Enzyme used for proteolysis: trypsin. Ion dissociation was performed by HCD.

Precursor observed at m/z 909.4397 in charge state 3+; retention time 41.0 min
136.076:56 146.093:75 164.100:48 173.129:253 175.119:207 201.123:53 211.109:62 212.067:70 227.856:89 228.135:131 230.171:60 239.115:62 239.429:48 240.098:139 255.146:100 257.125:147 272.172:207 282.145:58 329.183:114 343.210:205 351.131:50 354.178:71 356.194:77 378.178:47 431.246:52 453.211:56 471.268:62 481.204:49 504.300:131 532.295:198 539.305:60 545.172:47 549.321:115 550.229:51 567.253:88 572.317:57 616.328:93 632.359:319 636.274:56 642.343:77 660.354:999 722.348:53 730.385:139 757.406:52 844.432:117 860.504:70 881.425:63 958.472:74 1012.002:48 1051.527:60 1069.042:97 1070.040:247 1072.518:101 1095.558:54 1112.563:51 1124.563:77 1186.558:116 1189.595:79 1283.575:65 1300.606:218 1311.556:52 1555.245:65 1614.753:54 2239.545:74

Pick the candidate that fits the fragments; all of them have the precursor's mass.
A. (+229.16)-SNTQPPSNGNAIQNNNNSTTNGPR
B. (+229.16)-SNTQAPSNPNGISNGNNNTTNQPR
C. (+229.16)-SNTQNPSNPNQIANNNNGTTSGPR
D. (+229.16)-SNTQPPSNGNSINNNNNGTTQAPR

D ((+229.16)-SNTQPPSNGNSINNNNNGTTQAPR). Compare the matched b and y ions: 8 for A, 5 for B, 8 for C and 17 for D.

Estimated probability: 0.99
Peaks accounted for:
175.119 → y1
272.172 → y2
343.210 → y3
471.268 → y4
572.317 → y5
730.385 → y7
844.432 → y8
958.472 → y9
1072.518 → y10
1186.558 → y11
1300.606 → y12
1614.753 → y15
431.246 → b2
532.295 → b3
660.354 → b4
757.406 → b5
1112.563 → b9
255.146 → y2-NH3
1283.575 → y12-NH3
642.343 → b4-H2O
504.300 → a3
632.359 → a4
173.129 → int(SI-CO)
201.123 → int(SI)
228.135 → int(IN)
282.145 → int(PPS)
453.211 → int(PPSNG)
567.253 → int(PPSNGN)
230.171 → cleaved tag